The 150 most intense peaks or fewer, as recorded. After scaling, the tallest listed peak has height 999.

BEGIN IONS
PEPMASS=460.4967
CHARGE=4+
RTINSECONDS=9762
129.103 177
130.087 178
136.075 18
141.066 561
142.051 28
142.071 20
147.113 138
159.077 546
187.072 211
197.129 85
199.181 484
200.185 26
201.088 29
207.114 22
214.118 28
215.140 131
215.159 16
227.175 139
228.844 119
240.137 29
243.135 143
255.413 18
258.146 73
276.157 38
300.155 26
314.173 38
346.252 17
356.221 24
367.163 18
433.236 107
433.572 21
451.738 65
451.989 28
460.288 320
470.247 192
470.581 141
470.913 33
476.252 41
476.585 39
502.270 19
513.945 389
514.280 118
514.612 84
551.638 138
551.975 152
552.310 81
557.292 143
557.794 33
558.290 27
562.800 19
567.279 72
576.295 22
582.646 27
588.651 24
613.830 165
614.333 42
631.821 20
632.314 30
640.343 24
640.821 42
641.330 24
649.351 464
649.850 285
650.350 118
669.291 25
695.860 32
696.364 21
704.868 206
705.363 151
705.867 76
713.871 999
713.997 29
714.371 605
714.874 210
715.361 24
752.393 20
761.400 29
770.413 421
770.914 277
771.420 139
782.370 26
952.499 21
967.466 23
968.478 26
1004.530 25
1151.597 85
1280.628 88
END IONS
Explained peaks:
- y12^2+, 713.871
- y12^2+ isotope, 714.371
- a2, 159.077
- int(LL-CO), 199.181
- y11^2+, 649.351
- y13^2+, 770.413
- y13^3+, 513.945
- y11^2+ isotope, 649.850
- y13^2+ isotope, 770.914
- b2, 187.072
- y12^2+ 2nd isotope, 714.874
- y12-H2O^2+, 704.868
- y1-NH3, 130.087
- y1-H2O, 129.103
- y10^2+, 613.830
- y14^3+ isotope, 551.975
- y12-H2O^2+ isotope, 705.363
- int(EL), 243.135
- y9^2+, 557.292
- int(LL), 227.175
- y13^2+ 2nd isotope, 771.420
- y14^3+, 551.638
- y1, 147.113
- int(EL-CO), 215.140
- y11^2+ 2nd isotope, 650.350
- y13^3+ isotope, 514.280
- y11^3+, 433.236
- y13^3+ 2nd isotope, 514.612
- y14^3+ 2nd isotope, 552.310
- y12-H2O^2+ 2nd isotope, 705.867
- y2-H2O, 258.146
- y5, 567.279
- y10^2+ isotope, 614.333
- y12^3+, 476.252
- y12^3+ isotope, 476.585
- int(LEA), 314.173
- y2, 276.157
- y9^2+ isotope, 557.794
- int(EA), 201.088
- b3, 300.155
- int(LL-CO) isotope, 200.185
- y11-H2O^2+, 640.343
- int(ELL), 356.221
- y8-H2O, 967.466
- y11^3+ isotope, 433.572
Hits:
- GELLEAIKRDFGSFEK [0.99]
Mods: none | Molecular formula: C83H131N21O26 | Theoretical neutral mass: 1837.9574 Da | Error: +0.2 ppm | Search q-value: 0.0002 | From protein: Superoxide dismutase [Mn], mitochondrial (Sod2, P09671) | Residues: 115-130 | Neutral mass: 1837.958 Da | Residues whose order the peaks leave open: G1-E2, K8-F11, G12-F14

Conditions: The sample originates from Mus musculus. Sample details: material: primary hepatocytes; genotype: liver-specific Cluh knockout. The proteins were cleaved with trypsin. Fragmentation by HCD; spectra measured on Q Exactive.